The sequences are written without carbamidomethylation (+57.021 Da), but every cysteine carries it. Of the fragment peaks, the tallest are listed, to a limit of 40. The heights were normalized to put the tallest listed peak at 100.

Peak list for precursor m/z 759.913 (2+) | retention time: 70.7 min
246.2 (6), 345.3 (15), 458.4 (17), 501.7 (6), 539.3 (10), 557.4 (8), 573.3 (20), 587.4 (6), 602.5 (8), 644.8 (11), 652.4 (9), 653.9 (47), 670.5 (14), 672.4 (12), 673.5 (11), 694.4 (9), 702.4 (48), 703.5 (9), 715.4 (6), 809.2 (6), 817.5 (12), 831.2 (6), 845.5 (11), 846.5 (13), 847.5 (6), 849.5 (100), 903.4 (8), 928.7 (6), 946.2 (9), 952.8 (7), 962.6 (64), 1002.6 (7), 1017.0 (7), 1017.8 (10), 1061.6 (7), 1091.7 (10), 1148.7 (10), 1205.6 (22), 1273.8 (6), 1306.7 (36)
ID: LEAGGHQRVLADPR (secure)
Modified residues: none | Molecular formula: C64H107N23O20 | Cleavages seen: 5 of 13 | Observed mass: 1517.811 Da | Residues the ladder does not order: L1-A3, H6-R8, V9-L10, A11-R14
Peak identities: 458.4 is y4, 652.4 is y6-H2O, 670.5 is y6, 694.4 is y13-H2O++, 849.5 is b8, 1061.6 is b10, 1091.7 is y9, 1148.7 is y10, 1205.6 is y11

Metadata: enzyme=trypsin. Fragmentation = CID. Fragment masses are of low resolution, good to about 0.5 m/z.